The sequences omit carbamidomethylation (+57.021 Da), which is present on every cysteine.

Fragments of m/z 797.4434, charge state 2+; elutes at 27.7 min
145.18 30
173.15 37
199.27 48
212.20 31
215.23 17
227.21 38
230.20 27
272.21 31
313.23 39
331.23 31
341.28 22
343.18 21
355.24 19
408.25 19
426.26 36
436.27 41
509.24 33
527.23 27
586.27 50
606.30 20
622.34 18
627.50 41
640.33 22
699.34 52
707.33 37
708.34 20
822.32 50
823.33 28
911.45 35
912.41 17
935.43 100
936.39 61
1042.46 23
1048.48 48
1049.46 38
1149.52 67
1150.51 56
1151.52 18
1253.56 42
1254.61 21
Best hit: LINPNMLVLGQEPR
Match probability: 0.99
PTMs: none
Precursor mass error: +0.9 ppm
Bonds covered: 7 of 13
Source protein: 26S proteasome non-ATPase regulatory subunit 14 (Rpn11, Q9V3H2)
Organism: Drosophila melanogaster
Residues the ladder does not order: P4-N5, L7-V8, G10-E12, P13-R14
Peak annotations:
272.21	y2
586.27	y5
699.34	y6
911.45	y8
1042.46	y9
1253.56	y11
627.50	y11 2+
227.21	b2
341.28	b3
199.27	a2
313.23	a3
912.41	y8 isotope
1254.61	y11 isotope

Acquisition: Species in the dataset: Drosophila melanogaster and Homo sapiens. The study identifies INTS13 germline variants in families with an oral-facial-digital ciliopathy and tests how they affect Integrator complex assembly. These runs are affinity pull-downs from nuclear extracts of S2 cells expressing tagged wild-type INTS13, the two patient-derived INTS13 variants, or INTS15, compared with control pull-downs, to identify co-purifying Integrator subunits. The sample: strain: S2. Digest: trypsin. The measurements were made on Orbitrap Fusion. Fragments were measured at unit resolution, so match them within 0.5 m/z.